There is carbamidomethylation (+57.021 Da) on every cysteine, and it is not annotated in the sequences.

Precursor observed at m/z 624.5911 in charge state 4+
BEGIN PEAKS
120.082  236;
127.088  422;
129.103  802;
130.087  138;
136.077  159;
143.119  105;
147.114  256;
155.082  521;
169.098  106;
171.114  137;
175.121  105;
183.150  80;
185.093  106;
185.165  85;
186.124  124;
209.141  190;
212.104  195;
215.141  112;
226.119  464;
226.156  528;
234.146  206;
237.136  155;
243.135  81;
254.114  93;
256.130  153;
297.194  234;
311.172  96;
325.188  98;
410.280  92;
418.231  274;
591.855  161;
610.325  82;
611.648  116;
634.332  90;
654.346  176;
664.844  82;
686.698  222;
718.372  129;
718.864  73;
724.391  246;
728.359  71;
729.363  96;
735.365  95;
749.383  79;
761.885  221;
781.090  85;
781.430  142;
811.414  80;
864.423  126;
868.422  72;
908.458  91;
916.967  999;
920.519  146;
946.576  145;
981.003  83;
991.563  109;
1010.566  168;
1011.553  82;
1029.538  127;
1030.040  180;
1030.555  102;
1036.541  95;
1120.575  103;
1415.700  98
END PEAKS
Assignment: GPAVLPKPNVSSEVSQRPAYPSSK
Conf.: almost certain
PTMs: none
Chemical formula: C110H179N31O35
Theoretical neutral mass: 2494.3180 Da
Mass error: +6.9 ppm
Intensity explained: 73%
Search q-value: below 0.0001
Neutral mass: 2494.335 Da
Residues the ladder does not order: G1-P2, S12-E13, S15-R17, P18-Y20, P21-S22
Matched peaks: 916.967 -> y17++, 129.103 -> y1-H2O+, 226.156 -> internal PK, 155.082 -> b2+, 226.119 -> b3+, 127.088 -> a2+, 418.231 -> y4+, 147.114 -> y1+, 724.391 -> y20+++, 297.194 -> a4+, 686.698 -> y19+++, 761.885 -> y14++, 234.146 -> y2+, 212.104 -> internal PN, 1030.040 -> y19++ iso1, 654.346 -> y18+++, 136.077 -> imm Y, 781.430 -> y22+++ iso1, 130.087 -> y1-NH3+, 171.114 -> internal AV, 718.372 -> y13++, 1029.538 -> y19++, 611.648 -> y17+++, 169.098 -> internal PA, 185.093 -> internal PS, 143.119 -> internal AV-CO, 1120.575 -> y10+, 1030.555 -> b20-H2O++, 325.188 -> b4+, 311.172 -> internal PNV, 908.458 -> y17-NH3++, 634.332 -> y6-H2O+, 781.090 -> y22+++, 981.003 -> y18++, 610.325 -> y11++, 811.414 -> y15++, 749.383 -> y7+, 868.422 -> y16++

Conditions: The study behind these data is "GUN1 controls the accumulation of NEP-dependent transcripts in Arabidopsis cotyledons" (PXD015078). Biological source: Arabidopsis thaliana. Conditions of this sample: strain: Col-0; genotype: wild type; material: seedlings (cotyledons); treatment: lincomycin; time: 6 days after sowing; extract: soluble protein fraction. Protease for the digest: trypsin. Spectra were acquired on Q Exactive.